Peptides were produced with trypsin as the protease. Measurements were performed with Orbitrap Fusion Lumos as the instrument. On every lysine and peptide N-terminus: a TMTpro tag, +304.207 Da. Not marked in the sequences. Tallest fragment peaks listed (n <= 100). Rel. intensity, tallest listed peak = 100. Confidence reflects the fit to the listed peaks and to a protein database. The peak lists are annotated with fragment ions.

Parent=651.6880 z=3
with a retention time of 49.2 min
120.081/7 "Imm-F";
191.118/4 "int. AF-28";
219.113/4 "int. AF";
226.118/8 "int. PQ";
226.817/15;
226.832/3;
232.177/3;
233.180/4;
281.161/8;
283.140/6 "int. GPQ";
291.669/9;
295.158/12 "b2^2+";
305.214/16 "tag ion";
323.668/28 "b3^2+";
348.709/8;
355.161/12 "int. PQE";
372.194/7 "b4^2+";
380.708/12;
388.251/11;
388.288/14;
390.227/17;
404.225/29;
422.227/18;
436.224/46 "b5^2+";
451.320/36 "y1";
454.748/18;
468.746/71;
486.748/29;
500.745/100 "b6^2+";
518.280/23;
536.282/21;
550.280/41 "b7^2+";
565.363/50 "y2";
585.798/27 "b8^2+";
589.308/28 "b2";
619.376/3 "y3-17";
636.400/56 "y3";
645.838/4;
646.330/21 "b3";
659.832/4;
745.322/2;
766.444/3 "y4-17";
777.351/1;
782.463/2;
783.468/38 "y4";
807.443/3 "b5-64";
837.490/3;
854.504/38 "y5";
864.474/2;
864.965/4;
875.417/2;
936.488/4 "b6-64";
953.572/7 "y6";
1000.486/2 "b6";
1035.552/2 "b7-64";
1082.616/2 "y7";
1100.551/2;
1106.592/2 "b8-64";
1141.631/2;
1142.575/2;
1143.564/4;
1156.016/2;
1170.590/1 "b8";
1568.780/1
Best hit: M(+15.99)HGPQEVAFANK, 99%
Formula: C74[13C]14H139N19[15N]4O24S; Calculated monoisotopic mass: 1952.0435 Da; Precursor error: -0.7 ppm; Explained intensity: 64%; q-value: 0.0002; Precursor neutral mass: 1952.042 Da